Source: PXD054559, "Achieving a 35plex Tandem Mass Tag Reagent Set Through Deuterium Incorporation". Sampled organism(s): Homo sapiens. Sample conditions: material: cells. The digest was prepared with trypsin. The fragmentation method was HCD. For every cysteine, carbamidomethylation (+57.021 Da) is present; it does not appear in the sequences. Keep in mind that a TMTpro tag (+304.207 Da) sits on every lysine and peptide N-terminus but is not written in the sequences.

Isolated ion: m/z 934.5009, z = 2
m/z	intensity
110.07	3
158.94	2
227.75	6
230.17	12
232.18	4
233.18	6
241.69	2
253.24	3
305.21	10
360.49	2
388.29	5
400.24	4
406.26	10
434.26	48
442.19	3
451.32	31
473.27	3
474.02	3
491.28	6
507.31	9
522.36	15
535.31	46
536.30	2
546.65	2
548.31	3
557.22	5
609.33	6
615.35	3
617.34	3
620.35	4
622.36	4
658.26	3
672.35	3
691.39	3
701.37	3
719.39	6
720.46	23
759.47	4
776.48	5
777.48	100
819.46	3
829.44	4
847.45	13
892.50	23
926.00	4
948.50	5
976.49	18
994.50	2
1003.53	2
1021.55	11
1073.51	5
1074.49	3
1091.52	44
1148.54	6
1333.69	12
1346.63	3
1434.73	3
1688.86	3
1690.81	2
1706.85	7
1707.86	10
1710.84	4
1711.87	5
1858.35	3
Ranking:
1. ETPSQEN(+0.98)GPTAK | 99%
Calculated mass: 1866.9820 Da
Error: +2.8 ppm
Explained intensity: 77%
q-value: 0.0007
From protein: Protein phosphatase 1G (PPM1G, O15355)
Protein positions: 198-209
Taxon: Homo sapiens
Residues the ladder does not order: P3-S4, P9-T10
Peak labels:
451.32 → y1
522.36 → y2
720.46 → y4
777.48 → y5
892.50 → y6
1021.55 → y7
1333.69 → y10
1434.73 → y11
434.26 → b1
535.31 → b2
719.39 → b4
847.45 → b5
976.49 → b6
1091.52 → b7
1148.54 → b8
1346.63 → b10
759.47 → y5-18
1003.53 → y7-18
829.44 → b5-18
1073.51 → b7-18
1074.49 → b7-17
406.26 → a1
507.31 → a2
691.39 → a4
819.46 → a5
948.50 → a6
442.19 → int PSQE
557.22 → int PSQEN(+0.98)
305.21 → intact tag